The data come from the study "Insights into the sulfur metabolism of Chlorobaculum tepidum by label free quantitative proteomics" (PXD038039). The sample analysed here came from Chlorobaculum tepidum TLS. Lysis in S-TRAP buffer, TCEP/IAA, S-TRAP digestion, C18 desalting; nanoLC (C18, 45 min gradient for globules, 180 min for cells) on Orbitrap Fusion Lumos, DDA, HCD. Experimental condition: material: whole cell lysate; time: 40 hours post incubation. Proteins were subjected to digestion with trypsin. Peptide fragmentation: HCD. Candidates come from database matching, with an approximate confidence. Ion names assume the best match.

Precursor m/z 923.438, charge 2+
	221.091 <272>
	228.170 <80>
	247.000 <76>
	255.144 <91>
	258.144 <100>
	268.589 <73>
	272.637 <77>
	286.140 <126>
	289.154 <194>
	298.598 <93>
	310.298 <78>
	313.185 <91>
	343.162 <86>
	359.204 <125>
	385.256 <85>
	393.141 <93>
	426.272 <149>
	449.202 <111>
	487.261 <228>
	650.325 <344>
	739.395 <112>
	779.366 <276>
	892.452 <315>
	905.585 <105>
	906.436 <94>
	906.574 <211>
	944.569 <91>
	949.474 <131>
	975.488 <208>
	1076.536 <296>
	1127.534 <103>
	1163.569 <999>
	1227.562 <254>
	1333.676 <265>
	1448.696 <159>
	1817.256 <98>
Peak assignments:
221.091,b2
255.144,y2-17
258.144,int. GLS
286.140,int. GLD
343.162,int. GLDG
359.204,y3
449.202,b4
487.261,y5
650.325,y6
779.366,y7
892.452,y8
975.488,y9-64
1076.536,y10-64
1163.569,y11-64
1227.562,y11
1333.676,y13-64
1448.696,y14-64
Sequence: YGLDGLSTM(+15.99)IEYGASPR, 99%
Modified residues: oxidation on M9
Formula: C80H124N20O28S
Calculated mass: 1844.8615 Da
Protein's organism: Chlorobaculum tepidum
Observed mass: 1844.861 Da